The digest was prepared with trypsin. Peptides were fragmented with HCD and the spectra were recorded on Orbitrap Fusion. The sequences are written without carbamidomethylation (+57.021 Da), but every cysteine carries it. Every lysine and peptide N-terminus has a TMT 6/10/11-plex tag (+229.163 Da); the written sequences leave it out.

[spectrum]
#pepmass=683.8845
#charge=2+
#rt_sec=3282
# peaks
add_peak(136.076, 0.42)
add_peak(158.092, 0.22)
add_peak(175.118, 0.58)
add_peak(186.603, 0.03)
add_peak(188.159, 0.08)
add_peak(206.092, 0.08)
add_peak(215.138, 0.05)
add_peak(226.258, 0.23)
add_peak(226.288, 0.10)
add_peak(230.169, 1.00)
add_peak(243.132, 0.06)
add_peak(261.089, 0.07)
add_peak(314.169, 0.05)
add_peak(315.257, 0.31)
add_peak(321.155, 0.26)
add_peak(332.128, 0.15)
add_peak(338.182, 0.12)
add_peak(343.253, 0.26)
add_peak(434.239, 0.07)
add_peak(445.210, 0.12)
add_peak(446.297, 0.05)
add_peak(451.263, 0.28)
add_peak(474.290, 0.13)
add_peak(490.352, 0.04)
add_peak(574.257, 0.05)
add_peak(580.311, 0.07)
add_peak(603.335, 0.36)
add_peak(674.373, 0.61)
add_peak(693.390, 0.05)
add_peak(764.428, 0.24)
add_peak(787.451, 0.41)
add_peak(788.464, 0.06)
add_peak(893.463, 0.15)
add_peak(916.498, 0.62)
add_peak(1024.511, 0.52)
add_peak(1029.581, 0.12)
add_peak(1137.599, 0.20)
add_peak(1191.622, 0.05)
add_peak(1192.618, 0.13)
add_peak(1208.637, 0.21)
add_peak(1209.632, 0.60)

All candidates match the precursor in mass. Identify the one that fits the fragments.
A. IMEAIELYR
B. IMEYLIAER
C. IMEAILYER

Option A. In terms of matched b and y ions, the counts are 15 for A, 7 for B and 11 for C.

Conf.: 99%
Explained peaks:
ion	m/z
immonium Y	136.076
y1-NH3	158.092
y1	175.118
int IE-CO	215.138
tag ion	230.169
int IE	243.132
int ME	261.089
int EAI	314.169
a1	315.257
y2-NH3	321.155
int MEA	332.128
y2	338.182
b1	343.253
y3-NH3	434.239
int MEAI	445.210
a2	446.297
y3	451.263
b2	474.290
y4	580.311
b3	603.335
b4	674.373
y5	693.390
y6	764.428
b5	787.451
y7	893.463
b6	916.498
y8	1024.511
b7	1029.581